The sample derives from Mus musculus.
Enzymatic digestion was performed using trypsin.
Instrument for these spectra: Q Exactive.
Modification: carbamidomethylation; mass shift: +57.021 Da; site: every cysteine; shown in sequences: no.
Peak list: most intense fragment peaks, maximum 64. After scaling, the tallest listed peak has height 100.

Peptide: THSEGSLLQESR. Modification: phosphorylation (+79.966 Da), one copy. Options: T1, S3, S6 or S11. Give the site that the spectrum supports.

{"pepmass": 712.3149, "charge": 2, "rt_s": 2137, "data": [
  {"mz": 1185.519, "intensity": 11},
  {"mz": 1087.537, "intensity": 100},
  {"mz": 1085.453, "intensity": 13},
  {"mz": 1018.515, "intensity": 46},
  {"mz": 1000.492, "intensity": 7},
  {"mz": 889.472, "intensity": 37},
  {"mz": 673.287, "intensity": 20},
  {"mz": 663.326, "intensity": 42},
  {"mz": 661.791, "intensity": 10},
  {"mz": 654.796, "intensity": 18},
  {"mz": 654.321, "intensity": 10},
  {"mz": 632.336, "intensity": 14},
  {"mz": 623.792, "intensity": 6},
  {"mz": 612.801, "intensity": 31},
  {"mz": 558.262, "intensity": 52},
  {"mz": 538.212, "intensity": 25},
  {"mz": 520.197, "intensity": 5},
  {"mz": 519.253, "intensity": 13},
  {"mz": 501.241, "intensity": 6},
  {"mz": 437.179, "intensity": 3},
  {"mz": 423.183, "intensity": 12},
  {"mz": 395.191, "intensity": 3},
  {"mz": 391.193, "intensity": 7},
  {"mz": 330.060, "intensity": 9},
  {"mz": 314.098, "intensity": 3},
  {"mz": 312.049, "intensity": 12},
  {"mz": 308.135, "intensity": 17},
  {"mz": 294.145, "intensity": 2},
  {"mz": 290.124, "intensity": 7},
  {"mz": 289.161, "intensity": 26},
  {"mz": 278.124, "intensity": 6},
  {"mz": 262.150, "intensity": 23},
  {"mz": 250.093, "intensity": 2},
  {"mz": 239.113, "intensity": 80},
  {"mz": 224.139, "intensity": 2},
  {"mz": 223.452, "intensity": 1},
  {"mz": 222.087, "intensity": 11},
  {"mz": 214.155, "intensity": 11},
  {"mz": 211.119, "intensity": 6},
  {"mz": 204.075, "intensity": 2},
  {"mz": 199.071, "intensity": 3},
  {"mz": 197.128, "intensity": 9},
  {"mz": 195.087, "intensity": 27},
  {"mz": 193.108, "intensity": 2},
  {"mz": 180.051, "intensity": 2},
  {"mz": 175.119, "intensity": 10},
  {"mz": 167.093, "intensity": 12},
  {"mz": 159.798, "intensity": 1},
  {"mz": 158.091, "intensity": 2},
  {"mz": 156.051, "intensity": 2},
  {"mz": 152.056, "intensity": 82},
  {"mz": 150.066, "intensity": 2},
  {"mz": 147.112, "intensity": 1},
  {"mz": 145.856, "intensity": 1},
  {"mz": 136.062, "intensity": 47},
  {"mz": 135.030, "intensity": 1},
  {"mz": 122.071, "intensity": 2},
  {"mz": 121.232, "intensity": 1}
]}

S3 is the site: THS(+79.97)EGSLLQESR. Putting the modification on S3 matches b2 at 239.113, y11²⁺ at 661.791 and y10 at 1185.519; putting it on T1 does not. What is seen for y8 at 889.472 and y9 at 1018.515 fits S3 and does not fit S6. A modification at S3 accounts for y2 at 262.150, y8 at 889.472 and y9 at 1018.515, whereas one at S11 does not.

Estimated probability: 0.99
Annotated peaks:
| m/z | ion |
|---|---|
| 158.091 | y1-NH3 |
| 175.119 | y1 |
| 211.119 | a2 |
| 239.113 | b2 |
| 262.150 | y2 |
| 308.135 | b3-H3PO4 |
| 391.193 | y3 |
| 437.179 | b4-H3PO4 |
| 501.241 | y4-H2O |
| 519.253 | y4 |
| 612.801 | y11-H3PO4²⁺ |
| 632.336 | y5 |
| 661.791 | y11²⁺ |
| 663.326 | precursor-H3PO4²⁺ |
| 889.472 | y8 |
| 1018.515 | y9 |
| 1087.537 | y10-H3PO4 |
| 1185.519 | y10 |